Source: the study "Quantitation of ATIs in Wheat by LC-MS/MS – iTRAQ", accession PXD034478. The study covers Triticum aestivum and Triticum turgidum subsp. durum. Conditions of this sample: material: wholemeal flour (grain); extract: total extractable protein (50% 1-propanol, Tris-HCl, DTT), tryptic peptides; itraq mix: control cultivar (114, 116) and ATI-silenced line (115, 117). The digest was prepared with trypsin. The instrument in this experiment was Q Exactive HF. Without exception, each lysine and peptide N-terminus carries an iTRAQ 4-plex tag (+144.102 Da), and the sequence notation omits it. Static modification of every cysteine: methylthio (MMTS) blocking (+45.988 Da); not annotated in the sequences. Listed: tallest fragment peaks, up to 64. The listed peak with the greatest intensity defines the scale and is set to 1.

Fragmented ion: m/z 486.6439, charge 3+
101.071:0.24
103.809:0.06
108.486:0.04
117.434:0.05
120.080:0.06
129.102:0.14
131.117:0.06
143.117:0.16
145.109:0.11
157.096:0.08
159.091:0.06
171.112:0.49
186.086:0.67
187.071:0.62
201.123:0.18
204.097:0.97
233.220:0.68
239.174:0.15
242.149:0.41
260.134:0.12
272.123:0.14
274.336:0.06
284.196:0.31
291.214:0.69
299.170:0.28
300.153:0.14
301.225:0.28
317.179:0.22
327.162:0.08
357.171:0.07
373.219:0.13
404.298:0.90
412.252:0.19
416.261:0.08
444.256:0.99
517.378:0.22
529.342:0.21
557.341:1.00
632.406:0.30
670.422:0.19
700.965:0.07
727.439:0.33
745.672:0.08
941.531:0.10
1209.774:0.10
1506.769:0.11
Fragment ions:
129.102,GV-CO internal
143.117,IG-CO internal
145.109,intact tag
157.096,GV internal
171.112,IG internal
260.134,b1
272.123,GVD internal
284.196,LIG internal
291.214,y1
373.219,b2
404.298,y2
416.261,a3
444.256,b3
517.378,y3
529.342,a4
557.341,b4
632.406,y4
670.422,b5
727.439,b6
941.531,b8
Assignment: DLALIGVDILK
Conf.: secure
PTMs: only the fixed ones; Calculated mass: 1456.9109 Da; Mass error: -0.7 ppm; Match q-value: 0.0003; Residues whose order the peaks leave open: none